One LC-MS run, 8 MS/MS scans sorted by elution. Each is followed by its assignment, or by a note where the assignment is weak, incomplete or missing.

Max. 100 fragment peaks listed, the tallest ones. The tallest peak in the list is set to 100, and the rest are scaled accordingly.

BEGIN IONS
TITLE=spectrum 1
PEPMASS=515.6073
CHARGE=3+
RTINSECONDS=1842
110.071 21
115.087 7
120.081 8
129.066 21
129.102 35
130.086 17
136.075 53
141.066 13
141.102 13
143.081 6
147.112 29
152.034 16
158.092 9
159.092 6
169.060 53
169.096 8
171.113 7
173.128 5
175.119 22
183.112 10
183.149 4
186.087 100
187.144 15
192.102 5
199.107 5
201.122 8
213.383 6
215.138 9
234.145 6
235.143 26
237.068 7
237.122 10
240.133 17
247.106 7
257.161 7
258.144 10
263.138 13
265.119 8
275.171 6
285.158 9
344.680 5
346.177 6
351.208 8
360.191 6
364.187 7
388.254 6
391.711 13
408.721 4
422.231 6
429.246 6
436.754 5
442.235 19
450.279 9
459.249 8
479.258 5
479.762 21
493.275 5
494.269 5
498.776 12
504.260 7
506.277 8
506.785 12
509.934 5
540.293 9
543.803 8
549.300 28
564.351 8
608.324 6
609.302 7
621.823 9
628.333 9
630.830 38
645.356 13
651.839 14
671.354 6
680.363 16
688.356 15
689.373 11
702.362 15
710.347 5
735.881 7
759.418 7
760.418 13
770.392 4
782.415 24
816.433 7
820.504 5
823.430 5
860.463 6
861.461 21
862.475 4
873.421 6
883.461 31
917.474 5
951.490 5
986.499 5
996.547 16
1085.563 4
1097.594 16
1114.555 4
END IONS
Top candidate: unidentified

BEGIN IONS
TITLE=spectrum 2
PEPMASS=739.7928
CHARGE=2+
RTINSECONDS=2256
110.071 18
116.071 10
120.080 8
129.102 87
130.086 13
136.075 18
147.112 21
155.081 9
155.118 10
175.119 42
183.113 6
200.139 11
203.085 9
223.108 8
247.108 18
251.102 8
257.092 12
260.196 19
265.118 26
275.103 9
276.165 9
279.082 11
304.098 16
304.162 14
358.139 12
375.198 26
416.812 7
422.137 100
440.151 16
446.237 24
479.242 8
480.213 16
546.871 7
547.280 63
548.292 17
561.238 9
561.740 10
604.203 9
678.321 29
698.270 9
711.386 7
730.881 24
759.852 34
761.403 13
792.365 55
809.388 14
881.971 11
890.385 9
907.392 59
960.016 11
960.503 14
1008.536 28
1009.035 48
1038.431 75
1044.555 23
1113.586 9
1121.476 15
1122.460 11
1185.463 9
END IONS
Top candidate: EYM(ox)MDNMTAAER isolated at M+1 (0.99)
Ions assigned: immonium Y at 136.075, y1 at 175.119, a2 at 265.118, b2-H2O at 275.103, internal-M(ox)M at 279.082, y2 at 304.162, y3 at 375.198, b3-H2O at 422.137, b3 at 440.151, y4 at 446.237, y5 at 547.280, y6 at 678.321, y7 at 792.365, y8 at 907.392, y9 at 1038.431, y10-CH4SO at 1121.476, y10 at 1185.463

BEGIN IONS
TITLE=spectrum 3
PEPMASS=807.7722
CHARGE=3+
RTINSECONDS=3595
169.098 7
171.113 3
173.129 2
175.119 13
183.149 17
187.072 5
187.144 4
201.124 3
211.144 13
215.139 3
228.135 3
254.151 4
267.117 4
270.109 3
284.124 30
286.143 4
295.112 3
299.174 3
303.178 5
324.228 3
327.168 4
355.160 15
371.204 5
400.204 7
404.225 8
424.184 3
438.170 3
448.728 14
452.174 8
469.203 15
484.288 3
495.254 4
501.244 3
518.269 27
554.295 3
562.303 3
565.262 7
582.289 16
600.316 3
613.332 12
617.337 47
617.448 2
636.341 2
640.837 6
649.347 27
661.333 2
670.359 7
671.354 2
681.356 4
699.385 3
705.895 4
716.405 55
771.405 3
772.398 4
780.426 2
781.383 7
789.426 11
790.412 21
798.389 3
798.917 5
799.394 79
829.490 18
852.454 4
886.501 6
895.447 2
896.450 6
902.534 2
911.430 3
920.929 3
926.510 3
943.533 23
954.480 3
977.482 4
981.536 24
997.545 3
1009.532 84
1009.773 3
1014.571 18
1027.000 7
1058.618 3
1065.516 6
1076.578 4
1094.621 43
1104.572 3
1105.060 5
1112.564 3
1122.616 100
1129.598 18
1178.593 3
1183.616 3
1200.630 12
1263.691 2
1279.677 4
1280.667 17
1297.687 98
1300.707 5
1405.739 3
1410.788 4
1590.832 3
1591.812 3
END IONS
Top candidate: RVDLEGEPIIPADANLVVNTQR isolated at M+2 (0.99)
Ions assigned: internal-PA at 169.098, y1 at 175.119, internal-PI-CO at 183.149, internal-EG at 187.072, internal-PI at 211.144, internal-NL at 228.135, internal-GEP at 284.124, internal-ANL at 299.174, y2 at 303.178, internal-PII at 324.228, b6-NH3(2+) at 327.168, internal-PADA at 355.160, b3 at 371.204, b7(2+) at 400.204, y3 at 404.225, b8(2+) at 448.728, internal-PADAN at 469.203, b4 at 484.288, y4-NH3 at 501.244, y4 at 518.269, internal-PADANL at 582.289, y5-NH3 at 600.316, b5 at 613.332, y5 at 617.337, y12-NH3(2+) at 640.837, y12(2+) at 649.347, b6 at 670.359, y6-NH3 at 699.385, y13(2+) at 705.895, y6 at 716.405, a7 at 771.405, b7-H2O at 781.383, b7 at 799.394, y7 at 829.490, b16(2+) at 852.454, b8 at 896.450, y8-NH3 at 926.510, y8 at 943.533, a9 at 981.536, y9-NH3 at 997.545, b9 at 1009.532, y9 at 1014.571, a10 at 1094.621, y10-NH3 at 1112.564, b10 at 1122.616, y10 at 1129.598, y11-NH3 at 1183.616, y11 at 1200.630, y12-H2O at 1279.677, y12-NH3 at 1280.667, y12 at 1297.687, b13 at 1405.739

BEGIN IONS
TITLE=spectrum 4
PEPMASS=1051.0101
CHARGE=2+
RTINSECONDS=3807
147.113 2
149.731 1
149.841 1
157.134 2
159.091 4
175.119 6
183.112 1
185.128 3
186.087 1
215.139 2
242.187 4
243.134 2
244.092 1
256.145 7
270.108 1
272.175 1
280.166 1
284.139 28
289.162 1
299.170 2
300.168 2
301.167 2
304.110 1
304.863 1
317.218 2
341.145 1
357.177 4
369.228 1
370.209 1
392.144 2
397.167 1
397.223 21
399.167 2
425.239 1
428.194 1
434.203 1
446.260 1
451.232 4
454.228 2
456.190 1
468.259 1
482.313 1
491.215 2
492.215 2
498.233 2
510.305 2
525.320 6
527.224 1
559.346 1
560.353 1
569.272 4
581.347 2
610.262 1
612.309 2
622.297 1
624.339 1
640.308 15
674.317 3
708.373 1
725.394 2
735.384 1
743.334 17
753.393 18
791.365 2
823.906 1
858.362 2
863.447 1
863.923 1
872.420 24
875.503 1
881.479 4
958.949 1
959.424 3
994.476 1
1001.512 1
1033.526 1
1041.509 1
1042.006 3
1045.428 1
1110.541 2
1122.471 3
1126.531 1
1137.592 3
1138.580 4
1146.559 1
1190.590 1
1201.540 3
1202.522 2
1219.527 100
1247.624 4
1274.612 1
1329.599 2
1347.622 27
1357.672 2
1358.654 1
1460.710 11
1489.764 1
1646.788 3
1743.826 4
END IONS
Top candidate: LAGDPWLKPYTDYEFER isolated at M+1 (0.99)
Ions assigned: a2 at 157.134, immonium W at 159.091, y1 at 175.119, b2 at 185.128, internal-LK at 242.187, internal-AGD at 244.092, internal-PW-CO at 256.145, internal-GDP at 270.108, internal-WL-CO at 272.175, internal-PW at 284.139, internal-WL at 300.168, internal-AGDP at 341.145, b4 at 357.177, internal-PWL at 397.223, internal-DPW at 399.167, y3-NH3 at 434.203, y3 at 451.232, b5 at 454.228, internal-GDPW at 456.190, internal-PWLK at 525.320, y9(2+) at 610.262, a6 at 612.309, b6-H2O at 622.297, b6 at 640.308, y10(2+) at 674.317, a7 at 725.394, b7-H2O at 735.384, y5 at 743.334, b7 at 753.393, y12(2+) at 823.906, y6 at 858.362, y13-NH3(2+) at 863.923, y13(2+) at 872.420, b8 at 881.479, y7 at 959.424, parent-H2O(2+) at 1041.509, parent-NH3(2+) at 1042.006, y8 at 1122.471, y9 at 1219.527, y10-H2O at 1329.599, y10 at 1347.622, b12 at 1357.672, y11 at 1460.710, y12 at 1646.788, y13 at 1743.826

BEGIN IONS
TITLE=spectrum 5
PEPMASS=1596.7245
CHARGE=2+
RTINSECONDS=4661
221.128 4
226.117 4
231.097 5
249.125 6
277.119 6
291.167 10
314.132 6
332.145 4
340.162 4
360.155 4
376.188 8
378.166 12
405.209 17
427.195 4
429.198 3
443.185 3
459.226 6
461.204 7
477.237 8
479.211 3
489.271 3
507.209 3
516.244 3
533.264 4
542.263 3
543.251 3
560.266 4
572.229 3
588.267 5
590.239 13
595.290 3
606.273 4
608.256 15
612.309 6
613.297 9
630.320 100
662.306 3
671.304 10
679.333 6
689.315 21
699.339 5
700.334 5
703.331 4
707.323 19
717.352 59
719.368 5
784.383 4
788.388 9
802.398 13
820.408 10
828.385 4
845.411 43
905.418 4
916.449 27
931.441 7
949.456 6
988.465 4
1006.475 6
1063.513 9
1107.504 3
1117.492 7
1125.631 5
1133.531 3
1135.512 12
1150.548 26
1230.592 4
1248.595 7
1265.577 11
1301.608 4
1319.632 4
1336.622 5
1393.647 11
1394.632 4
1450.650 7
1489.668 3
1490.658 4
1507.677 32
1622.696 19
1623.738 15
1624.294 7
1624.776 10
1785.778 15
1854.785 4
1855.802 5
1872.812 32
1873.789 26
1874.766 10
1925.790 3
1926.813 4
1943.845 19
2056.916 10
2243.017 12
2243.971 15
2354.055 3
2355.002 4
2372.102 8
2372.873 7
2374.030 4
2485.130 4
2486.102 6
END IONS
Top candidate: TETFEVIEGELASYDGGGADSFAGASPQNSGK isolated at M+1 (0.98)
Ions assigned: internal-TF-CO at 221.128, internal-PQ at 226.117, b2 at 231.097, internal-TF at 249.125, internal-FE at 277.119, y3 at 291.167, b3-H2O at 314.132, b3 at 332.145, internal-PQN at 340.162, internal-ETF-H2O at 360.155, internal-FEV at 376.188, internal-ETF at 378.166, y4 at 405.209, internal-SPQN at 427.195, internal-IEGE at 429.198, b4-H2O at 461.204, internal-TFEV at 477.237, b4 at 479.211, internal-FEVI at 489.271, internal-ETFE at 507.209, y5-NH3 at 516.244, y5 at 533.264, b5-H2O at 590.239, b5 at 608.256, y6-H2O at 612.309, y6-NH3 at 613.297, y6 at 630.320, a6 at 679.333, b6-H2O at 689.315, y7-H2O at 699.339, y7-NH3 at 700.334, b6 at 707.323, y7 at 717.352, y8 at 788.388, b7-H2O at 802.398, b7 at 820.408, y9-NH3 at 828.385, y9 at 845.411, y10 at 916.449, b8-H2O at 931.441, b8 at 949.456, b9-H2O at 988.465, b9 at 1006.475, y11 at 1063.513, b10-H2O at 1117.492, y12-NH3 at 1133.531, b10 at 1135.512, y12 at 1150.548, b11-H2O at 1230.592, b11 at 1248.595, y13 at 1265.577, b12-H2O at 1301.608, b12 at 1319.632, y14 at 1336.622, y15 at 1393.647, y16 at 1450.650, y17-H2O at 1489.668, y17-NH3 at 1490.658, y17 at 1507.677, y18 at 1622.696, y19 at 1785.778, y20-H2O at 1854.785, b18 at 1855.802, y20 at 1872.812, y21-NH3 at 1926.813, y21 at 1943.845, y22 at 2056.916, y24 at 2243.017, y25-NH3 at 2355.002, y26 at 2485.130

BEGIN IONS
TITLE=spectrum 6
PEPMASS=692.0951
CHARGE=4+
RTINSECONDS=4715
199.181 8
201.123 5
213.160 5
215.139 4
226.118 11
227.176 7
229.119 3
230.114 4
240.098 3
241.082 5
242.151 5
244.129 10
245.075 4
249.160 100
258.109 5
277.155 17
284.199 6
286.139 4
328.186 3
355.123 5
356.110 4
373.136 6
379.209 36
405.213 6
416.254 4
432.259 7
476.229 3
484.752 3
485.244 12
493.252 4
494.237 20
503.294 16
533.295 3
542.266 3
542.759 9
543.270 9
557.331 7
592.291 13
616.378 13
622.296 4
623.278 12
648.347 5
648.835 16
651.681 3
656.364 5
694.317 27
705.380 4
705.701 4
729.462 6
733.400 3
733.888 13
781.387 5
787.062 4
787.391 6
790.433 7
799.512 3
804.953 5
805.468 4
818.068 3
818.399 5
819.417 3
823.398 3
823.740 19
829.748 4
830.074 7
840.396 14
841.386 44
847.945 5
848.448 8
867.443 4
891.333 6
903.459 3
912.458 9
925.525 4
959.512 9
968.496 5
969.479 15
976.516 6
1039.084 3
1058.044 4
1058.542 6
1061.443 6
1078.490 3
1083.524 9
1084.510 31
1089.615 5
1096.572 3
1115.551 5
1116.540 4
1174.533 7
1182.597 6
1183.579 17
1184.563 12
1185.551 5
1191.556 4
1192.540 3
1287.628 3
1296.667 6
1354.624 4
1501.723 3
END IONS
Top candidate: YIQEDYKEDLGLLVDKFAEN(deam)GFR isolated at M+2 (0.90)
Ions assigned: internal-LL-CO at 199.181, internal-DL-CO at 201.123, internal-LV at 213.160, internal-LL at 227.176, internal-DL at 229.119, internal-QE-CO at 230.114, internal-QE-H2O at 240.098, internal-IQ at 242.151, internal-DK at 244.129, internal-ED at 245.075, a2 at 249.160, internal-QE at 258.109, b2 at 277.155, internal-LGL at 284.199, internal-DLG at 286.139, internal-LVD at 328.186, internal-QED-H2O at 355.123, internal-QED at 373.136, y3 at 379.209, b3 at 405.213, y4-H2O at 476.229, y8(2+) at 485.244, y4 at 494.237, y9(2+) at 542.759, y10(2+) at 592.291, y5 at 623.278, y11(2+) at 648.835, y6 at 694.317, y12(2+) at 705.380, y18(3+) at 705.701, y13(2+) at 733.888, y20(3+) at 787.062, y20(3+) M+1 at 787.391, y14(2+) at 790.433, y21(3+) at 829.748, y7 at 841.386, y15(2+) at 847.945, y15(2+) M+1 at 848.448, y22(3+) at 867.443, y16-H2O(2+) at 903.459, y16(2+) at 912.458, y8 at 969.479, y17(2+) at 976.516, y18(2+) at 1058.044, y18(2+) M+1 at 1058.542, y9 at 1084.510, y19(2+) at 1115.551, y10 at 1183.579, b20-NH3(2+) at 1184.563, y11 at 1296.667, b11 at 1354.624

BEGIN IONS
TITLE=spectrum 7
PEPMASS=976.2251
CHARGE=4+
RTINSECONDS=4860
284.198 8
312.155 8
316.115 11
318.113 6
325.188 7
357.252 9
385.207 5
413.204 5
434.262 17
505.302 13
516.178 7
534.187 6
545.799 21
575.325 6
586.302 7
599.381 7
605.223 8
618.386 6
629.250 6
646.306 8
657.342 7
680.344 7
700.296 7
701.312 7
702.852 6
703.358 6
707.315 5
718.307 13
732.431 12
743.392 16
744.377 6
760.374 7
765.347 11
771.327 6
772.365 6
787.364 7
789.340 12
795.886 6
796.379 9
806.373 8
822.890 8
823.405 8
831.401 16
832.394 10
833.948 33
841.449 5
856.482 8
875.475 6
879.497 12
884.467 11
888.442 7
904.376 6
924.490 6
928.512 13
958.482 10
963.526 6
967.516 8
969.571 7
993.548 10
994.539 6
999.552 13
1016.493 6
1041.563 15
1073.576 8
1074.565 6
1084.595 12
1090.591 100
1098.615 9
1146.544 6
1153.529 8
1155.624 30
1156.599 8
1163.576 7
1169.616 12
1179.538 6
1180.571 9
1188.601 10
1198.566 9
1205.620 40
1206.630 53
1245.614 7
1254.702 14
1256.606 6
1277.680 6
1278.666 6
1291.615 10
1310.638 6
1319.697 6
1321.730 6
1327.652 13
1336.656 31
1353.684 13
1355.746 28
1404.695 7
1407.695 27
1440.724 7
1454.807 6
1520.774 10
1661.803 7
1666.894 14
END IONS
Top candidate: GLIQYNMDKNNIDAAIASMDEALAMDPNFNLASLSK isolated at M+3 (0.99)
Ions assigned: b3 at 284.198, internal-DEA at 316.115, internal-AMD at 318.113, internal-EALA at 385.207, y4 at 434.262, y5 at 505.302, y10(2+) at 545.799, b5 at 575.325, internal-PNFNL at 586.302, y6 at 618.386, b11(2+) at 646.306, internal-PNFNLA at 657.342, b12(2+) at 702.852, b12(2+) M+1 at 703.358, y7 at 732.431, b13(2+) at 760.374, b14-NH3(2+) at 787.364, b14(2+) at 795.886, b15-NH3(2+) at 822.890, b15(2+) at 831.401, y8 at 879.497, b18-NH3(2+) at 958.482, y9 at 993.548, y10-NH3 at 1073.576, y10 at 1090.591, y22-NH3(2+) at 1146.544, y11-NH3 at 1188.601, y11 at 1205.620, y11 M+1 at 1206.630, b11 at 1291.615, y12 at 1336.656, b12 at 1404.695, y13 at 1407.695, y14 at 1520.774, b15 at 1661.803

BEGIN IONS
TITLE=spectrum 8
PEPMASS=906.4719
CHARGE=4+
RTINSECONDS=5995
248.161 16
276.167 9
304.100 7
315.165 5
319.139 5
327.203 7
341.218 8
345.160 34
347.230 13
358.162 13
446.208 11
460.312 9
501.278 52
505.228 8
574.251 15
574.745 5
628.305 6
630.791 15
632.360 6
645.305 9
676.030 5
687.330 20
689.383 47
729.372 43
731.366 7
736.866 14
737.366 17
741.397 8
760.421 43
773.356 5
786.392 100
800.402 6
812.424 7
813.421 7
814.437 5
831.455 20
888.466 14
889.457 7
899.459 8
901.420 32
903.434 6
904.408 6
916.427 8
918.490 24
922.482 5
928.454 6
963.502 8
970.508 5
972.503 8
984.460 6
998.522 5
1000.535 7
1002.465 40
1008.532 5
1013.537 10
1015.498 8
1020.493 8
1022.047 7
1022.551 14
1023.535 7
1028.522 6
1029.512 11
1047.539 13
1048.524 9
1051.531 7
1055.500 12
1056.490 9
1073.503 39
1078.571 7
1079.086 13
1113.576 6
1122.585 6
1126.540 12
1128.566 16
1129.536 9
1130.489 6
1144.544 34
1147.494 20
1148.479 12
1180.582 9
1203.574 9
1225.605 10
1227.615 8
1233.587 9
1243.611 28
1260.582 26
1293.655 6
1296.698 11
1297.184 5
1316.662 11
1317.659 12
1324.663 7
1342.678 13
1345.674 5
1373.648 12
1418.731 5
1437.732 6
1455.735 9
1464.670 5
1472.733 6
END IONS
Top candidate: LDEFPTKGWEIKDGILTVLSSGGEESAAGGDIVTK isolated at M+3 (0.99)
Ions assigned: y2 at 248.161, internal-PTK at 327.203, y3 at 347.230, b3 at 358.162, y4 at 460.312, b4 at 505.228, y6 at 632.360, y7 at 689.383, y8 at 760.421, b14-NH3(2+) at 800.402, b7-H2O at 813.421, y9-NH3 at 814.437, y9 at 831.455, y19(2+) at 889.457, y10 at 918.490, b17-H2O(2+) at 963.502, b17(2+) at 972.503, b18-NH3(2+) at 1013.537, b18(2+) at 1022.047, b18(2+) M+1 at 1022.551, y11-H2O at 1029.512, y11 at 1047.539, b19(2+) at 1078.571, b20-NH3(2+) at 1113.576, b10 at 1203.574, y13 at 1233.587, b11 at 1316.662, b11 M+1 at 1317.659, b25-H2O(2+) at 1342.678, y16 at 1464.670

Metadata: The biological source of the sample is Maribacter sp. MAR_2009_72. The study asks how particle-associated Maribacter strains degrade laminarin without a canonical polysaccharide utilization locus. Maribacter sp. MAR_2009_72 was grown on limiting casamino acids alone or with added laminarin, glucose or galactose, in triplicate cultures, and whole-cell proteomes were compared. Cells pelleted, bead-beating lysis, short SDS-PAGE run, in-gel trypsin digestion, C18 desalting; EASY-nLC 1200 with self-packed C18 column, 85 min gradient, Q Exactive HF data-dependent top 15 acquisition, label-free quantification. The sample: strain: MAR_2009_72 (DSM 29384); material: cells; medium: HaHa_100V with 0.3 g/L casamino acids; treatment: galactose; dose: 2 g/L; time: harvest at OD600 0.25. The sample was digested using trypsin. Fragmentation: HCD; instrument: Q Exactive HF.